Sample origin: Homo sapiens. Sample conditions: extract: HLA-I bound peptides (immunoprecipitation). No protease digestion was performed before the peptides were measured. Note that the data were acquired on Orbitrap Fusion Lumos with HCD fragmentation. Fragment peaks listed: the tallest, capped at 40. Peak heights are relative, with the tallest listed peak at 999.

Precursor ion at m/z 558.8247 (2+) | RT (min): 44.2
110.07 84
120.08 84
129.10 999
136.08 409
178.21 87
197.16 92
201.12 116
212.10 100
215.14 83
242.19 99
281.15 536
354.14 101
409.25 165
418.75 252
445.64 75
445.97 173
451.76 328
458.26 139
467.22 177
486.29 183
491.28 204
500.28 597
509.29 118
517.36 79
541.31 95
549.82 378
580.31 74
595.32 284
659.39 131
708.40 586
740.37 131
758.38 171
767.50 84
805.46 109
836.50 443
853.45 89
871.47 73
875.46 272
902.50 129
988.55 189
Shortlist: {"KLTDHLKYV": 0.99}
Chemical formula: C52H85N13O14
Theoretical neutral mass: 1115.6339 Da
Mass error: +0.9 ppm
Share of listed intensity explained: 60%
Backbone bonds with an ion: 7 of 8
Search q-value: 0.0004
Organism: Homo sapiens
Measured neutral mass: 1115.635 Da
Order not fixed by the main ion series: T3-D4
What each peak is:
110.07 84 imm(H)
120.08 84 unassigned
129.10 999 unassigned
136.08 409 imm(Y)
178.21 87 unassigned
197.16 92 unassigned
201.12 116 unassigned
212.10 100 unassigned
215.14 83 int. LT
242.19 99 b2
281.15 536 y2
354.14 101 int. TDH
409.25 165 y3
418.75 252 b7++
445.64 75 unassigned
445.97 173 unassigned
451.76 328 unassigned
458.26 139 b4
467.22 177 int. LTDH
486.29 183 unassigned
491.28 204 b8-H2O++
500.28 597 b8++
509.29 118 unassigned
517.36 79 unassigned
541.31 95 unassigned
549.82 378 parent-H2O++
580.31 74 unassigned
595.32 284 b5
659.39 131 y5
708.40 586 b6
740.37 131 unassigned
758.38 171 unassigned
767.50 84 unassigned
805.46 109 unassigned
836.50 443 b7
853.45 89 unassigned
871.47 73 unassigned
875.46 272 y7
902.50 129 unassigned
988.55 189 y8